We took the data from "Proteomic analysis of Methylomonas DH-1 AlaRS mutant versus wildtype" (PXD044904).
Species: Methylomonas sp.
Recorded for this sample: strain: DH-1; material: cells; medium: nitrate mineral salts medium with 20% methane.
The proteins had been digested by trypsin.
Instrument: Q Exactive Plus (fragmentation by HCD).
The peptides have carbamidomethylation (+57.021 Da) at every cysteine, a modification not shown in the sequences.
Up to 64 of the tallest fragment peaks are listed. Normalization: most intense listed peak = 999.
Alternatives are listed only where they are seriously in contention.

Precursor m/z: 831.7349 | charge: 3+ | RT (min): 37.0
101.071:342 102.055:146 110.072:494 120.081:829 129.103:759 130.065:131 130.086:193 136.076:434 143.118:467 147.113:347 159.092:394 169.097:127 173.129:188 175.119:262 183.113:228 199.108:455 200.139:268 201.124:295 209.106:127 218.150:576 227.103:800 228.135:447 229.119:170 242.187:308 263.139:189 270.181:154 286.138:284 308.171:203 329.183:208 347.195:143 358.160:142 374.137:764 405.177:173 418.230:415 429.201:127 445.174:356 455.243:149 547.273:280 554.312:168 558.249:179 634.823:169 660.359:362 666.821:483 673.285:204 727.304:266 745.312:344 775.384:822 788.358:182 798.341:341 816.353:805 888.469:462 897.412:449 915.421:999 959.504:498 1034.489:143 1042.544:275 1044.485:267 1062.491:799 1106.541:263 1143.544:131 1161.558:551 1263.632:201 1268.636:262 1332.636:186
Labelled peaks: 147.11 (y1), 218.15 (y2), 347.20 (y3), 418.23 (y4), 547.27 (y5), 660.36 (y6), 775.38 (y7), 888.47 (y8), 959.50 (y9), 1106.54 (y10), 1332.64 (y12), 666.82 (y12(2+)), 745.31 (b6), 816.35 (b7), 915.42 (b8), 1062.49 (b9), 1161.56 (b10), 129.10 (y1-H2O), 130.09 (y1-NH3), 200.14 (y2-H2O), 201.12 (y2-NH3), 329.18 (y3-H2O), 1042.54 (y10-CH4SO), 1268.64 (y12-CH4SO), 634.82 (y12-CH4SO(2+)), 727.30 (b6-H2O), 798.34 (b7-H2O), 897.41 (b8-H2O), 1044.49 (b9-H2O), 1143.54 (b10-H2O), 102.06 (a1), 788.36 (a7), 1034.49 (a9), 199.11 (int(PE-CO)), 227.10 (int(PE)), 229.12 (int(EV)), 308.17 (int(VHA)), 358.16 (int(DLE)), 374.14 (int(PEM[Oxidation])), 429.20 (int(DLEA)), 445.17 (int(PEM[Oxidation]A)), 455.24 (int(HAVF)), 673.29 (int(PEM[Oxidation]AID)), 110.07 (imm. H), 120.08 (imm. F), 136.08 (imm. Y)
Top candidate: ESYEVHAVFVPEM[Oxidation]AIDLEAEAK (99%)
PTMs: oxidation on M13
Matched intensity: 80%
Bond coverage: 15 of 21
Observed mass: 2492.183 Da
Residues whose order the peaks leave open: E1-H6, P11-E12